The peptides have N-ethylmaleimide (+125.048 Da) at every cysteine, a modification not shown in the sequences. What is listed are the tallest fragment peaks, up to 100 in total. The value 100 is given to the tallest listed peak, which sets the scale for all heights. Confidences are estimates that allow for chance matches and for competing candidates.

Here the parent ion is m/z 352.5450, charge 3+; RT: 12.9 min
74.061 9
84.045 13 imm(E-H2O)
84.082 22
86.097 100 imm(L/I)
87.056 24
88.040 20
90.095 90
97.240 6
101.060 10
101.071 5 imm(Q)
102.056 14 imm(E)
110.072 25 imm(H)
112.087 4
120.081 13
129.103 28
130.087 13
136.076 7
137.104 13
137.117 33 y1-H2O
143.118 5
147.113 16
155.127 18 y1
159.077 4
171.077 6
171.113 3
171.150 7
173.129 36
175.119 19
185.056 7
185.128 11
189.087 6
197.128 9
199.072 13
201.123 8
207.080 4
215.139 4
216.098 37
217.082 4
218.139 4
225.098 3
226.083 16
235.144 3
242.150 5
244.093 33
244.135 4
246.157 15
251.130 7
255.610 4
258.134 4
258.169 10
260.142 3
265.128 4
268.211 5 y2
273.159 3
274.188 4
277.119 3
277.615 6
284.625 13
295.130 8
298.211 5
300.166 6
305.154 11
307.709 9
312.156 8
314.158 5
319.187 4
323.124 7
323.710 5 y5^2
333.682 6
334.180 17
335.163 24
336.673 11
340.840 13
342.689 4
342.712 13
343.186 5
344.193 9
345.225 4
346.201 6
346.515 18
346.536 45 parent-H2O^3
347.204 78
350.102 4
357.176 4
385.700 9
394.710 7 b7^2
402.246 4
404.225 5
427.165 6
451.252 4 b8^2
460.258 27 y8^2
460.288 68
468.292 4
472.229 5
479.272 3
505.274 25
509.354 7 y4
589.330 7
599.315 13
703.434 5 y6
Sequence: K(+8.01)SEGHLQLK(+8.01) - 40%
Neutral mass: 1054.613 Da

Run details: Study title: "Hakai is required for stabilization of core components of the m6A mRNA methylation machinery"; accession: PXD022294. Species sampled: Drosophila melanogaster. The protein sample was treated with trypsin for digestion. Instrument used: Q Exactive Plus. Fragmentation used: HCD.